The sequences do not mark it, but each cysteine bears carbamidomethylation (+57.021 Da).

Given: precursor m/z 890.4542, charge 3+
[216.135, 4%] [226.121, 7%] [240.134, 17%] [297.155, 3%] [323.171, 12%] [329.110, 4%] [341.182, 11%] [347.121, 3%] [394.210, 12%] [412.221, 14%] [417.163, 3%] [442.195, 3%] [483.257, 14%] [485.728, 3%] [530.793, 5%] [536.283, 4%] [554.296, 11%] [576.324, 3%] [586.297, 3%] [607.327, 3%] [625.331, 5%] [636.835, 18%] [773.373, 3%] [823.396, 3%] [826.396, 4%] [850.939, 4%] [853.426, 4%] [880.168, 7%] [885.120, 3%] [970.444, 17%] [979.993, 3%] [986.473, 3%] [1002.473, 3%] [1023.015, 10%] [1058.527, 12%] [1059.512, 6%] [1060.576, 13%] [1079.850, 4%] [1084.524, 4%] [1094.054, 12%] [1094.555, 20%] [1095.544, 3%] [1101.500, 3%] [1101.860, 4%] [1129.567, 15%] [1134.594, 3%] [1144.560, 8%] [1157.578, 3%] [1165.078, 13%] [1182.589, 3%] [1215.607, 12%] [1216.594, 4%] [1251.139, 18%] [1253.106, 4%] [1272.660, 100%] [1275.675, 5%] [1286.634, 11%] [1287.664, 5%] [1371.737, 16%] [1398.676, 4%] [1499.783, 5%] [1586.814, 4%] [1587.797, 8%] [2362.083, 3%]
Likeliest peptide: PAATAAAASEELSQVPDEELLRWSK [99%]
Theoretical neutral mass: 2668.3344 Da; Matched intensity: 77%; Source protein: Coiled-coil domain-containing protein 85C (CCDC85C, A6NKD9); Protein positions: 4-28; Protein's organism: Homo sapiens; Measured neutral mass: 2668.341 Da
Fragment ions: 216.14 [y2-H2O] | 240.13 [b3] | 323.17 [b4-H2O] | 341.18 [b4] | 394.21 [b5-H2O] | 412.22 [b5] | 417.16 [internal-ASEE] | 483.26 [b6] | 530.79 [y8++] | 536.28 [b7-H2O] | 554.30 [b7] | 576.32 [y4] | 607.33 [b8-H2O] | 625.33 [b8] | 636.84 [y10++] | 823.40 [b10-H2O] | 970.44 [b11] | 1023.02 [y17++] | 1058.53 [y18++] | 1060.58 [y8] | 1094.05 [y19++] | 1094.56 [y19++ isotope] | 1129.57 [y20++] | 1157.58 [y9-H2O] | 1165.08 [y21++] | 1215.61 [y22++] | 1251.14 [y23++] | 1253.11 [b24-H2O++] | 1272.66 [y10] | 1286.63 [y24++] | 1371.74 [y11] | 1499.78 [y12] | 1586.81 [y13]

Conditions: The sample under study is from Homo sapiens. The sample: strain: U2OS; extract: His10-SUMO-2 conjugate purification (denaturing). The protease here was trypsin. Tandem mass spectra were obtained by HCD.